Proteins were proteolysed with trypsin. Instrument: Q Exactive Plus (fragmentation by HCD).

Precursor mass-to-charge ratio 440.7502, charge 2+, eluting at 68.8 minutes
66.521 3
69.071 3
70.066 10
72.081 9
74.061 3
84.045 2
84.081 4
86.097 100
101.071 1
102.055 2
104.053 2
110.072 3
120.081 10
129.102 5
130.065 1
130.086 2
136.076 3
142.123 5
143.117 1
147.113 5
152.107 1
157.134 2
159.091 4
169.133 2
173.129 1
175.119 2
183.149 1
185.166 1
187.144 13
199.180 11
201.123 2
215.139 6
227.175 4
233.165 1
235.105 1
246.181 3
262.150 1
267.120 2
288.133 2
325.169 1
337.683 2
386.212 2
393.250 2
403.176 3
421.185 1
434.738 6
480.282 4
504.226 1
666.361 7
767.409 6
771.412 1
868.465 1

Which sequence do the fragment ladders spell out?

The precursor ion (m/z 440.7502, charge 2+) has a neutral mass of 879.486 Da.

Here is the y series, read from the C-terminus and starting from water plus a proton (19.018):
y1 147.113: +128.095 = K
y2 246.181: +99.068 = V
y3 393.250: +147.069 = F
y4 480.282: +87.032 = S
y5 666.361: +186.079 = W
y6 767.409: +101.048 = T
Remainder from the last y ion to MH+: 113.08 = L/I

ITWSFVK, calculated mass 879.485 Da, is the peptide that was matched. These steps cannot tell L from I.

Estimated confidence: confident
What each peak is:
y1: 147.113
y2: 246.181
y3: 393.250
y4: 480.282
y5: 666.361
y6: 767.409
b2: 215.139
y1-H2O: 129.102
y1-NH3: 130.086
y5-NH3²⁺: 325.169
a2: 187.144
internal SF: 235.105
internal TW: 288.133
internal WSF-H2O: 403.176
internal WSF: 421.185
immonium V: 72.081
immonium T: 74.061
immonium K-NH3: 84.081
immonium L/I: 86.097
immonium F: 120.081
immonium W: 159.091